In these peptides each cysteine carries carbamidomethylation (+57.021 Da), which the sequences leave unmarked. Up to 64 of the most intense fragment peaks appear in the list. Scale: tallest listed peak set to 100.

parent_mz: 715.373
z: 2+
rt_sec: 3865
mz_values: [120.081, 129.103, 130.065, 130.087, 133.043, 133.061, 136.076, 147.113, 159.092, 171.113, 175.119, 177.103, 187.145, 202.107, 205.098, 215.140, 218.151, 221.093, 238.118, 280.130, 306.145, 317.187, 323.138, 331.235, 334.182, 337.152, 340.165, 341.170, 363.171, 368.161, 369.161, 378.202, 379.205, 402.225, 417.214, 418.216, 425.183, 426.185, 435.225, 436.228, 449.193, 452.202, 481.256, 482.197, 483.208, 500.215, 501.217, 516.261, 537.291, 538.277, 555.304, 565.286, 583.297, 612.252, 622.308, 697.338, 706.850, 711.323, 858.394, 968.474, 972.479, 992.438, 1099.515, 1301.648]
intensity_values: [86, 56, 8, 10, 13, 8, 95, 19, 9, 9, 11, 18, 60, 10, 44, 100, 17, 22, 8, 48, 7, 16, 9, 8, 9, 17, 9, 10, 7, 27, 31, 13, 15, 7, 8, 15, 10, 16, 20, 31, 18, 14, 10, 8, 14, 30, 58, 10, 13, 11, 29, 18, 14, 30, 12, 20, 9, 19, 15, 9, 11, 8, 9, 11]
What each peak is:
147.113 → y1 +K
218.151 → y2 +A
331.235 → y3 +L
972.479 → y8
1301.648 → y11 +SEI
968.474 → b8
1099.515 → b9 +M
129.103 → y1-18
130.087 → y1-17
120.081 → imm. F
136.076 → imm. Y
Proposed sequence: KSEIEYFAMLAK
Estimated probability: 99%
Modified residues: none
Formula: C66H104N14O19S
Monoisotopic mass: 1428.7323 Da
Matched intensity: 25%
Taxon: Ectocarpus siliculosus
Neutral mass: 1428.731 Da
Residues the ladder does not order: S2-I4, E5-A8

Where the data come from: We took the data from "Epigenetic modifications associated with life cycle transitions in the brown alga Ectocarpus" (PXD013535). The sample is from Ectocarpus siliculosus. Sample conditions: strain: Ec32; material: histones from isolated nuclei; extract: acid-extracted histones, SDS-PAGE gel band, protease digest. The protease here was trypsin. Acquisition: HCD on Q Exactive HF-X.